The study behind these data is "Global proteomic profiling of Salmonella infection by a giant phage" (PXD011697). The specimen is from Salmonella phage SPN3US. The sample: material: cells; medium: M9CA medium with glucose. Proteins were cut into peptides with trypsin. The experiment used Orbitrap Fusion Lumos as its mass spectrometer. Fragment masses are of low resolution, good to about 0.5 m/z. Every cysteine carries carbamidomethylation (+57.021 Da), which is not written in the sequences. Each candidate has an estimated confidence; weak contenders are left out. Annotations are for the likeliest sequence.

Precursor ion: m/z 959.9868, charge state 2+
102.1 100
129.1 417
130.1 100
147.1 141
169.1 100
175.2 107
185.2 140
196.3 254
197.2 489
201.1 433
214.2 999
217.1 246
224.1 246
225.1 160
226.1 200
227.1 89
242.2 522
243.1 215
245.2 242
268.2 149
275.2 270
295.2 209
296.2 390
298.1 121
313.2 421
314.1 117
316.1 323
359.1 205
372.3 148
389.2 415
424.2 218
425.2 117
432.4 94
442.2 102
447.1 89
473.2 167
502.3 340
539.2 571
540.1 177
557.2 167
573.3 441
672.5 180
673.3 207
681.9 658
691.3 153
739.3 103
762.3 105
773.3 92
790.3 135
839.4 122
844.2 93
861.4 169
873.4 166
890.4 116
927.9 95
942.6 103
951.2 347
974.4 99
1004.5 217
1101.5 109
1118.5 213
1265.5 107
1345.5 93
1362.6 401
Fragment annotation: 129.1 y1-18, 147.1 y1, 214.2 a2, 224.1 b2-18, 242.2 b2, 275.2 y2, 295.2 b3-18, 296.2 b3-17, 313.2 b3, 372.3 y3-17, 389.2 y3, 424.2 b4-18, 442.2 b4, 502.3 y4, 539.2 b5-18, 557.2 b5, 573.3 y5, 672.5 y6, 681.9 y11^2, 739.3 y12^2, 773.3 a7, 839.4 y14^2, 873.4 y7-17, 890.4 y7, 951.2 precursor-18^2, 1004.5 y8, 1118.5 y9, 1265.5 y10, 1362.6 y11
Assignment: QLAEDPFNNW[+31.9898]VALNKK
Probability: 90%
Monoisotopic mass: 1917.9585 Da | Precursor error: +0.3 ppm | Share of listed intensity explained: 60% | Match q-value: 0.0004 | Order not fixed by the main ion series: Q1-L2